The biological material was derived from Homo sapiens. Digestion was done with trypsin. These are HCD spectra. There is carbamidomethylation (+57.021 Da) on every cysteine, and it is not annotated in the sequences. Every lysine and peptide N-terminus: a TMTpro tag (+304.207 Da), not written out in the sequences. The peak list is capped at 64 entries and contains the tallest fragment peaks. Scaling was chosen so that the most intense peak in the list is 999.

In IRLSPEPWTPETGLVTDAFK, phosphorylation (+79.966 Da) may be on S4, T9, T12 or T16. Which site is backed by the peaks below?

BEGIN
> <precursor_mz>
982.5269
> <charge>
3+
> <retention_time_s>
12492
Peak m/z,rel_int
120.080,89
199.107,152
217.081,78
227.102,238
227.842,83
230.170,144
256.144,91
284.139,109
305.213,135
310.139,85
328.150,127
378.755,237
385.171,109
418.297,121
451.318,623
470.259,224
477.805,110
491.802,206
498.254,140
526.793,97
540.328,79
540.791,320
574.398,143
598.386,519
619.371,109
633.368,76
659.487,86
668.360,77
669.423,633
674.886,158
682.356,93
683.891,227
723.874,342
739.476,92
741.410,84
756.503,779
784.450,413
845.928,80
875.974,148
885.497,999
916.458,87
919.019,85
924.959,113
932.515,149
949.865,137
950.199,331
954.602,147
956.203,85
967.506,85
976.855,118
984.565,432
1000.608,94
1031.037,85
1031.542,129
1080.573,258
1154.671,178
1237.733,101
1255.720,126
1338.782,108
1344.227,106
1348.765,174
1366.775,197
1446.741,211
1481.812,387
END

The position is S4, as in IRLS[Phospho]PEPWTPETGLVTDAFK. Ion evidence (b_6++ at 540.791, b_8++ at 682.356 and b_6 at 1080.573) fits S4, not T9. S4, not T12, is consistent with b_6++ at 540.791, b_6 at 1080.573 and y_11 at 1481.812. Supporting ion data: y_5 at 885.497, y_6 at 984.565 and y_11 at 1481.812. Fit: S4, not T16.

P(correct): 99%
Peak assignments:
m/z 451.318: y_1
m/z 598.386: y_2
m/z 669.423: y_3
m/z 784.450: y_4
m/z 885.497: y_5
m/z 984.565: y_6
m/z 1154.671: y_8
m/z 1255.720: y_9
m/z 1481.812: y_11
m/z 741.410: y_11++
m/z 418.297: b_1
m/z 574.398: b_2
m/z 1080.573: b_6
m/z 540.791: b_6++
m/z 682.356: b_8++
m/z 845.928: b_11++
m/z 924.959: b_13++
m/z 1031.037: b_15++
m/z 756.503: b_4-H3PO4
m/z 378.755: b_4-H3PO4++
m/z 491.802: b_6-H3PO4++
m/z 540.328: b_7-H3PO4++
m/z 633.368: b_8-H3PO4++
m/z 1366.775: b_9-H3PO4
m/z 1446.741: b_9-H2O
m/z 683.891: b_9-H3PO4++
m/z 723.874: b_9-H2O++
m/z 875.974: b_13-H3PO4++
m/z 932.515: b_14-H3PO4++
m/z 659.487: a_3
m/z 949.865: precursor-H3PO4+++
m/z 976.855: precursor-NH3+++
m/z 199.107: TP internal
m/z 217.081: TD internal
m/z 227.102: PE internal
m/z 256.144: PW-CO internal
m/z 284.139: PW internal
m/z 310.139: TPE-H2O internal
m/z 328.150: TPE internal
m/z 385.171: PETG internal
m/z 498.254: PETGL internal
m/z 120.080: Imm-F
m/z 305.213: intact tag
m/z 950.199: precursor-H3PO4+++ 13C
m/z 1031.542: b_15++ 13C